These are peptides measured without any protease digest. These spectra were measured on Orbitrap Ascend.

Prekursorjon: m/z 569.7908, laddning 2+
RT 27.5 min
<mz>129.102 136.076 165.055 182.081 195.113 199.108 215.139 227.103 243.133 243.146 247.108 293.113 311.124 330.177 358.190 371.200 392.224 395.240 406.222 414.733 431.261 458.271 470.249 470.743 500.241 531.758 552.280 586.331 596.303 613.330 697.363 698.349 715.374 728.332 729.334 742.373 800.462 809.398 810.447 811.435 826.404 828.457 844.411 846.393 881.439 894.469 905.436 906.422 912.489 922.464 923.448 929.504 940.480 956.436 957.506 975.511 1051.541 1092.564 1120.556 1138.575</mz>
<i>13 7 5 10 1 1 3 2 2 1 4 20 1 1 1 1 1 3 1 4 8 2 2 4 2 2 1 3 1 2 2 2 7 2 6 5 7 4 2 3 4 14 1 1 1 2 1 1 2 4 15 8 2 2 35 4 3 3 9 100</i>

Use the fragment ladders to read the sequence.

The neutral mass of the precursor (m/z 569.7908, 2+) is 1137.567 Da.

Start at 19.018 (water plus a proton) and follow the y series from the C-terminus:
y1 182.081: +163.063 = Y
y2 311.124: +129.043 = E
y? 809.398: +498.274 = a gap, not read here
y? 923.448: +114.050 = N
y? 1051.541: +128.093 = K
Step from the last y ion to MH+: 87.03 = S

We read the b series from the N-terminus, starting from a proton (1.007):
b? 330.177: +329.170 = a gap, not read here
b? 458.271: +128.094 = K
b? 586.331: +128.060 = Q
b? 715.374: +129.043 = E
b? 828.457: +113.083 = L/I
b? 957.506: +129.049 = E
Mass difference, last b ion to MH+ minus H2O: 163.06 = Y

SKNKQELEY, calculated mass 1137.567 Da, is the peptide that was matched. The steps do not tell L from I, so the letters chosen there are not shown by the ladders.

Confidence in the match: firm
Fragment assignments: 1138.575 (p); 957.506 (b(8)); 293.113 (y(2)-H2O); 923.448 (y(7)); 828.457 (b(7)); 182.081 (y(1)); 929.504 (a(8)); 800.462 (a(7)); 136.076 (imm. Y); 715.374 (b(6)); 470.743 (b(8)-NH3^2); 414.733 (b(7)^2); 809.398 (y(6)); 1051.541 (y(8)); 811.435 (b(7)-NH3); 215.139 (internal-EL-CO); 586.331 (b(5)); 243.133 (internal-EL); 458.271 (b(4)); 940.480 (b(8)-NH3); 470.249 (b(8)-H2O^2); 698.349 (b(6)-NH3); 697.363 (b(6)-H2O); 810.447 (b(7)-H2O); 311.124 (y(2)); 330.177 (b(3)); 406.222 (b(7)-NH3^2); 905.436 (y(7)-H2O); 199.108 (b(2)-NH3); 243.146 (internal-KN); 906.422 (y(7)-NH3); 358.190 (b(6)^2)